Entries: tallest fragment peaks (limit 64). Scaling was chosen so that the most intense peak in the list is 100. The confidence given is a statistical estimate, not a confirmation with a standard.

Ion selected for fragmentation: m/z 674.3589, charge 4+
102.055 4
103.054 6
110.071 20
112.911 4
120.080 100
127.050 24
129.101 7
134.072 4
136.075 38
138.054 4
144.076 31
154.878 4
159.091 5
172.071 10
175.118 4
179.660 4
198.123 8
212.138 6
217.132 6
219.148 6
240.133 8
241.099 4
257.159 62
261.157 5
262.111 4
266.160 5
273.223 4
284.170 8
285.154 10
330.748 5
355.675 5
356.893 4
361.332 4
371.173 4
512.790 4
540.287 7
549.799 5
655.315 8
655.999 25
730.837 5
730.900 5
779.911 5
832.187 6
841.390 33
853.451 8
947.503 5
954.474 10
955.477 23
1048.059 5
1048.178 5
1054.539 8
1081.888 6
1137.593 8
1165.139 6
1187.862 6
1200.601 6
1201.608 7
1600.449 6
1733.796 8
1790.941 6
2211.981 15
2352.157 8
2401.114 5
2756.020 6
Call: (cam)-NLLIFHVDQPFLFVLWDQQHK
Probability: 0.90
Formula: C130H188N32O31; Calculated monoisotopic mass: 2693.4118 Da; Precursor mass error: -2.0 ppm; Share of listed intensity explained: 50%; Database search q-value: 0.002; Protein: Serpin family G member 1 (SERPING1, F7CZW9); Protein positions: 535-555; Neutral mass: 2693.406 Da; Order not shown by the fragments: L3-Q9, P10-L12, F13-V14, H20-K21
Explained peaks: immonium H = 110.071 | immonium F = 120.080 | y1-H2O = 129.101 | a1 = 144.076 | immonium W = 159.091 | b1 = 172.071 | a2 = 257.159 | int(IF) = 261.157 | y2-H2O = 266.160 | y2 = 284.170 | b2 = 285.154 | y4 = 540.287 | y5 = 655.315 | y6 = 841.390 | y7 = 954.474 | b9 = 1137.593 | y9 = 1200.601 | y9 isotope = 1201.608

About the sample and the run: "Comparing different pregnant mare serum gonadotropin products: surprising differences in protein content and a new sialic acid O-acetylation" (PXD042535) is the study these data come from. Sample organism: Equus caballus. The sample: material: pregnant mare serum gonadotropin product; product: company B. Proteins were proteolysed with trypsin. MS/MS acquired on Q Exactive.